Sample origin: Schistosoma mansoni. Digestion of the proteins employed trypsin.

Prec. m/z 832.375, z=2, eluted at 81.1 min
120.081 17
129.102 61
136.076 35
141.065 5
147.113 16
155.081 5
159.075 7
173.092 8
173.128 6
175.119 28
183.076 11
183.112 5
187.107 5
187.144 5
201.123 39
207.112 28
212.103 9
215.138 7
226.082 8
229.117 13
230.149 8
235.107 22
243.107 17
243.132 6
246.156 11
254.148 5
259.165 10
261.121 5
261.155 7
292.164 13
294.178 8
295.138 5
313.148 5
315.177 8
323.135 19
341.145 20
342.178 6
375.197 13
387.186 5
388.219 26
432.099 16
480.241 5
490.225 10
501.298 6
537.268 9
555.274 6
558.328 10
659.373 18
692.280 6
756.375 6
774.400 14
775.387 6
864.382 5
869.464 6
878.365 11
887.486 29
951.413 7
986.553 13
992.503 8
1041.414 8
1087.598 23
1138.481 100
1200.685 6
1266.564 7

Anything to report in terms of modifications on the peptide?
Nope.

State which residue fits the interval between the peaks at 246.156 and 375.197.
The peaks are 129.041 apart, matching glutamate (E) with residue mass 129.043.

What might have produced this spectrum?
1. SFYKPYWSDDEAR | 99%

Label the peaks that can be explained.
Imm-F at 120.081, Imm-Y at 136.076, y1 at 175.119, a2 at 207.112, b2 at 235.107, y2 at 246.156, y3 at 375.197, y4 at 490.225, y6 at 692.280, y7 at 878.365, y8 at 1041.414, y9 at 1138.481, y10 at 1266.564

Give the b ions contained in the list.
b2.

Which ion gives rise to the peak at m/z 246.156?
Assignment for m/z 246.156: y2, i.e. the last 2 residues (AR), charge 1+.

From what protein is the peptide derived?
Hepatopoietin-A (A0A3Q0KP79), residues 79 to 91.

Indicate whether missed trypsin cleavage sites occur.
No missed cleavages.